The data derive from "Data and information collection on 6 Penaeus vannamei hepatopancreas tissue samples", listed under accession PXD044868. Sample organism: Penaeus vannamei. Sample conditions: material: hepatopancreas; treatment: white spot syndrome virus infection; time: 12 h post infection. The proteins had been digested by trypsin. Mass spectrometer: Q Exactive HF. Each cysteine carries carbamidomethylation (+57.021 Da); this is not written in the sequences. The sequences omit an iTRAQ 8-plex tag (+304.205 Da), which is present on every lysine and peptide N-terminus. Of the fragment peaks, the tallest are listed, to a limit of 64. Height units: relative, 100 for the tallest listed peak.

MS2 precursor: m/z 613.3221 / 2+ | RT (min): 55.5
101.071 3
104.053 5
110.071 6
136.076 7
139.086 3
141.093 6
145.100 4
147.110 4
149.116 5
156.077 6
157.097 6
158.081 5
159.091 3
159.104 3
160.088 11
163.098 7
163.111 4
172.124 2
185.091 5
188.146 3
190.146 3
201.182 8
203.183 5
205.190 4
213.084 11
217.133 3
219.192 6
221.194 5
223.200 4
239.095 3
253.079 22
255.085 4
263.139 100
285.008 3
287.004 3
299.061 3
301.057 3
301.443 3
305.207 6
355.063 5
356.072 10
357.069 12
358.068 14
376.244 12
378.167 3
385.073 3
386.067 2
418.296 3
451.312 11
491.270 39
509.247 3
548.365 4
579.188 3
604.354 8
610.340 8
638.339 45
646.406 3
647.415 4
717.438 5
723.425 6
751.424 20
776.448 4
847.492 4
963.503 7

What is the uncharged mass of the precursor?
Mass (neutral) 1224.630 Da, computed as (m/z − 1.00728) × 2.

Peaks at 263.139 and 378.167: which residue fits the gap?
Gap: 115.028 | Match: aspartate (D) | Residue mass: 115.027

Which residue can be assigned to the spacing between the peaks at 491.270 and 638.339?
The observed gap, 147.069, agrees with the residue mass of phenylalanine (F), 147.068.

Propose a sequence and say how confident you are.
ADFIPDPF - fairly confident

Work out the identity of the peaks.
y2: 263.139
y3: 378.167
b1: 376.244
b2: 491.270
b3: 638.339
b4: 751.424
b6: 963.503
a3: 610.340
a4: 723.425
int PD-CO: 185.091
int PD: 213.084

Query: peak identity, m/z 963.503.
The annotation at m/z 963.503 is b6, which stands for the first 6 residues (ADFIPD), charge 1+.

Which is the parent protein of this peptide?
LolA-like domain-containing protein (C7M84_012047, A0A3R7M0N7), residues 72 to 79.

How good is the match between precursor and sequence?
The m/z should be 613.3239 in theory, so the error is -3.0 ppm.